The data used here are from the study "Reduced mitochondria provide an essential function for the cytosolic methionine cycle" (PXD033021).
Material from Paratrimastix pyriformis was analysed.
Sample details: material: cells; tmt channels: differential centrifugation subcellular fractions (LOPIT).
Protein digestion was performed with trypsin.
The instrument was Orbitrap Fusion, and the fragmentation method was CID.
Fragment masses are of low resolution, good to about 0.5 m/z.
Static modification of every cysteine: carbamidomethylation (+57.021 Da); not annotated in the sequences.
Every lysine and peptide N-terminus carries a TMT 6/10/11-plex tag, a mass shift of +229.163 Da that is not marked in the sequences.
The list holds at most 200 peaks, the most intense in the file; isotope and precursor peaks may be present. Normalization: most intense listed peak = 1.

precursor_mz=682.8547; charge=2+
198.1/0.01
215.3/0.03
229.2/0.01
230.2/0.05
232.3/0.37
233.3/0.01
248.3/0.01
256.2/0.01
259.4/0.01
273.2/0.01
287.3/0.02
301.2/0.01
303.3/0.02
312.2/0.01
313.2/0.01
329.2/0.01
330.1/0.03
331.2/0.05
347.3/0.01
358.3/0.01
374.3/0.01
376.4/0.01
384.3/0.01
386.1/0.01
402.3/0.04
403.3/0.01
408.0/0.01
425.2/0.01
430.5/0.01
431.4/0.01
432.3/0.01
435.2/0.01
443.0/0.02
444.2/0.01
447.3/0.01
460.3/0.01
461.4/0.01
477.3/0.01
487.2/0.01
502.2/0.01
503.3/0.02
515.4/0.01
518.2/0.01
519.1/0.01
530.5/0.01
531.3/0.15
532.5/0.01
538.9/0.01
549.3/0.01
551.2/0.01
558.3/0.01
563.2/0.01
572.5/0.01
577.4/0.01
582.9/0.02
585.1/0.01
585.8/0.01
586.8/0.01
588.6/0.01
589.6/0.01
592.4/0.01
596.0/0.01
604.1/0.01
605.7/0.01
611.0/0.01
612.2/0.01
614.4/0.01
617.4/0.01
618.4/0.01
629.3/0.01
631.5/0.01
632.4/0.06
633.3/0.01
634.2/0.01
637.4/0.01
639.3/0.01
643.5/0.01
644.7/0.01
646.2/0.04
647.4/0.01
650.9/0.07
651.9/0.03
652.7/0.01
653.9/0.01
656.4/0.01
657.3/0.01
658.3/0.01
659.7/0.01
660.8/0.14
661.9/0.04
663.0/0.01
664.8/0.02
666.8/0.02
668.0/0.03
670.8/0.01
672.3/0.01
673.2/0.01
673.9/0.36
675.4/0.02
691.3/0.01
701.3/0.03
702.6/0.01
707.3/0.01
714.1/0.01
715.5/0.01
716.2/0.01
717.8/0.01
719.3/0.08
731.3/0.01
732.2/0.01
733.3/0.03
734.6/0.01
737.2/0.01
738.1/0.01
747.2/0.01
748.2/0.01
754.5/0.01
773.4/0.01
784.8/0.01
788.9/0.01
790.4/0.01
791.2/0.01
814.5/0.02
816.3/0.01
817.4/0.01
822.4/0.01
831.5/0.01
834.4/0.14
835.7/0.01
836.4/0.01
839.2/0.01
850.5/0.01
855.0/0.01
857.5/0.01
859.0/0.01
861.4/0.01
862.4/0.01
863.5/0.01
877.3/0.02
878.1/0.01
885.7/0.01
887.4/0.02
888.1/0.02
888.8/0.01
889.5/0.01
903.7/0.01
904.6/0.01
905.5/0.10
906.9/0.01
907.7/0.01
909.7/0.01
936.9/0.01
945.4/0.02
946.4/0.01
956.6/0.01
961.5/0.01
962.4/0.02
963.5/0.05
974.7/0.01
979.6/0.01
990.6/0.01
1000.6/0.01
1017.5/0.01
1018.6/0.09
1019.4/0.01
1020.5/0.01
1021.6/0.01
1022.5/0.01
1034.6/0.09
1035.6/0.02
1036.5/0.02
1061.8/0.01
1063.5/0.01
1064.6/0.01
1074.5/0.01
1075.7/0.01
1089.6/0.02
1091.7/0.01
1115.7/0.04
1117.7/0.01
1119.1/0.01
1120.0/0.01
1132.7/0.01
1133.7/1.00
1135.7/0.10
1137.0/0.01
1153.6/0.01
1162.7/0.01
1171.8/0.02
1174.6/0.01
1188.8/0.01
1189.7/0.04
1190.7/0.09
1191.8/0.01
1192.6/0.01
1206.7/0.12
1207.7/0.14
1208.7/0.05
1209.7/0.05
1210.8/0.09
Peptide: TAETSWLDGR (confidence 0.99)
Molecular formula: C56[13C]4H94N15[15N]O20; Theoretical neutral mass: 1363.6935 Da; Precursor error: +1.0 ppm; Intensity explained: 57%; Backbone bonds with an ion: 9 of 9; Taxon: Paratrimastix pyriformis
Peak labels: 215.3 y2-NH3, 232.3 y2, 303.3 a1, 330.1 y3-NH3, 331.2 b1, 402.3 b2, 403.3 b2 isotope, 531.3 b3, 532.5 b3 isotope, 632.4 b4, 633.3 b4 isotope, 673.9 prec-H2O++, 701.3 b5-H2O, 719.3 b5, 733.3 y6, 834.4 y7, 887.4 b6-H2O, 905.5 b6, 963.5 y8, 1018.6 b7, 1019.4 b7 isotope, 1034.6 y9, 1035.6 y9 isotope, 1115.7 b8-H2O, 1133.7 b8, 1190.7 b9, 1191.8 b9 isotope